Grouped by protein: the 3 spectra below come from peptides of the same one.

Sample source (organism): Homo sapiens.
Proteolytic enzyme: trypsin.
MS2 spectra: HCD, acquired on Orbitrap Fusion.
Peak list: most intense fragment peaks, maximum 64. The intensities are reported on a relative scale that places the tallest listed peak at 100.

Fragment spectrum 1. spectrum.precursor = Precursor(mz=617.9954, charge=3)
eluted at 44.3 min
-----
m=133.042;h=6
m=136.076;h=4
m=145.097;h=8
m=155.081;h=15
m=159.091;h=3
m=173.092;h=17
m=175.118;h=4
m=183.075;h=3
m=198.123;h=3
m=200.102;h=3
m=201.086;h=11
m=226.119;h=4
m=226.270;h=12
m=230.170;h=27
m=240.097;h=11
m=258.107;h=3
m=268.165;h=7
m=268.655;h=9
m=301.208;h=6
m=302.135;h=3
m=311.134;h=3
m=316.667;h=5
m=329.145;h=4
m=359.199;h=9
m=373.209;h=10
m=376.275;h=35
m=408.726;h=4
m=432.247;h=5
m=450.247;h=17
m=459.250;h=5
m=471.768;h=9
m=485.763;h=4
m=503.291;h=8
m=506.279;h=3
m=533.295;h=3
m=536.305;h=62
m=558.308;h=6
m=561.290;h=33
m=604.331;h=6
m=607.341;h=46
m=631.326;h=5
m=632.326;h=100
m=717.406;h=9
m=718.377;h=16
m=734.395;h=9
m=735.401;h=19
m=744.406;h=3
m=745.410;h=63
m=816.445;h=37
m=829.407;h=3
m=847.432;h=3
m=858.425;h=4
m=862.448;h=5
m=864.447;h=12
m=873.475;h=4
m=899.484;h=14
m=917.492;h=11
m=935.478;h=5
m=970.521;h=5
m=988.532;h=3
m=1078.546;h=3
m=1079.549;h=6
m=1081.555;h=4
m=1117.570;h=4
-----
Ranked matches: {"[+229.1629]-AMEALATAEQAC[+57.0215]K[+229.1629]": 0.99}
What each peak is: b4 = 632.33, b5 = 745.41, y2 = 536.31, y3 = 607.34, b6 = 816.45, y1 = 376.28, b3 = 561.29, cleaved tag = 230.17, y4 = 735.40, int AT = 173.09, y4-NH3 = 718.38, int AT-H2O = 155.08, b7-H2O = 899.48, y5 = 864.45, b7 = 917.49, int EQ-H2O = 240.10, int EA = 201.09, y2++ = 268.66, int AT-CO = 145.10, immonium C(cam) = 133.04, a4 = 604.33, b1 = 301.21, b2 = 432.25, b8-H2O = 970.52, y6 = 935.48, b9 = 1117.57, int AEQ = 329.15, b8 = 988.53, a3 = 533.30, int AEQ-H2O = 311.13, int TAE = 302.14, int QA = 200.10, int EQ = 258.11, int EA-H2O = 183.08

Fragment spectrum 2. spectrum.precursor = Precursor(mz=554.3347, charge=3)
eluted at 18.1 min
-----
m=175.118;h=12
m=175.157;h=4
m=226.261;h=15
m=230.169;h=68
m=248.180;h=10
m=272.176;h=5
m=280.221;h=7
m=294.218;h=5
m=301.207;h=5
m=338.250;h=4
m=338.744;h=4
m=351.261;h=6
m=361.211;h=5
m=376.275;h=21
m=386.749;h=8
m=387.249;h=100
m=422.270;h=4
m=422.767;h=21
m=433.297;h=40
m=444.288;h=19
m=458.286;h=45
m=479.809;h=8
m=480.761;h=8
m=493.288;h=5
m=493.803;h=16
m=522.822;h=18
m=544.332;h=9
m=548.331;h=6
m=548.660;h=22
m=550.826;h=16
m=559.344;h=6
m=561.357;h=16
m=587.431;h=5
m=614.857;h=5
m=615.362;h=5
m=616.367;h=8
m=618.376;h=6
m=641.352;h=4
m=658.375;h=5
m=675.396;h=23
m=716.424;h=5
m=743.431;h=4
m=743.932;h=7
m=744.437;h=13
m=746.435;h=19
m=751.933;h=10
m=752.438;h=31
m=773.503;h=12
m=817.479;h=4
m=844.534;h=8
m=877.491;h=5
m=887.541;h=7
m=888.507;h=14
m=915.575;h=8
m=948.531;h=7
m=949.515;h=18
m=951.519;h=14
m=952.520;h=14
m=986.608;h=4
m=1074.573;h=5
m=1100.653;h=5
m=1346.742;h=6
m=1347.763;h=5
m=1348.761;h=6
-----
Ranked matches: {"[+229.1629]-K[+229.1629]ADAAANQGK[+229.1629]": 0.99}
What each peak is: b3++ = 387.25, cleaved tag = 230.17, b5++ = 458.29, y2 = 433.30, y4 = 675.40, parent-NH3+++ = 548.66, y1 = 376.28, b4++ = 422.77, y5 = 746.44, b6++ = 493.80, b7++ = 550.83, y3 = 561.36, y7 = 888.51, b3 = 773.50, y3-NH3 = 544.33, b4 = 844.53, b5 = 915.58, parent-H2O+++ = 548.33, b8++ iso1 = 615.36, b1++ = 294.22, b8++ = 614.86, b7 = 1100.65, y9 = 1074.57, b1 = 587.43, y4-NH3 = 658.38, b6 = 986.61, y6 = 817.48

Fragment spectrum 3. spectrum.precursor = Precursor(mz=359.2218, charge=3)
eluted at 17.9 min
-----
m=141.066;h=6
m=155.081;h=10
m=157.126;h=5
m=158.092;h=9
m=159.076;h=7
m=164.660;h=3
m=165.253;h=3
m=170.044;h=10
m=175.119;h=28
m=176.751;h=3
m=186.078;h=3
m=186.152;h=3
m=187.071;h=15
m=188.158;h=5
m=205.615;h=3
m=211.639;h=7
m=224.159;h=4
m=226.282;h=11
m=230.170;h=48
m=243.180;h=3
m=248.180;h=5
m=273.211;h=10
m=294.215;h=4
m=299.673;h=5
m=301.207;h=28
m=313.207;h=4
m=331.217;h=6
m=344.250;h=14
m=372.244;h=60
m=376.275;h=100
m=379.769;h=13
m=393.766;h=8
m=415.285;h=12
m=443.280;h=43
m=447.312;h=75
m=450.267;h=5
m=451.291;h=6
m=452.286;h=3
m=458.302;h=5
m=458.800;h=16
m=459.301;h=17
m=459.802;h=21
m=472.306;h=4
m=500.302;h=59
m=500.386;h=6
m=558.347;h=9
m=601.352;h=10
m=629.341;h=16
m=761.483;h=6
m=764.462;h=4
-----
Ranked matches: {"[+229.1629]-AAAGEAK[+229.1629]": 0.98}
What each peak is: y1 = 376.28, y2 = 447.31, b2 = 372.24, b4 = 500.30, cleaved tag = 230.17, b3 = 443.28, b1 = 301.21, b5 = 629.34, int GE = 187.07, a2 = 344.25, a3 = 415.29, a1 = 273.21, a5 = 601.35, y3-H2O = 558.35, int GE-CO = 159.08, y2++ = 224.16, a4 = 472.31

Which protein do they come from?
Ribosome-binding protein 1 (RRBP1, Q9P2E9).

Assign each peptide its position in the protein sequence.
KADAAANQGK (589-598), AAAGEAK (737-743), AMEALATAEQACK (1027-1039).

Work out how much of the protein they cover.
Of the 1410 residues in the protein, the peptides cover 30, or 2%.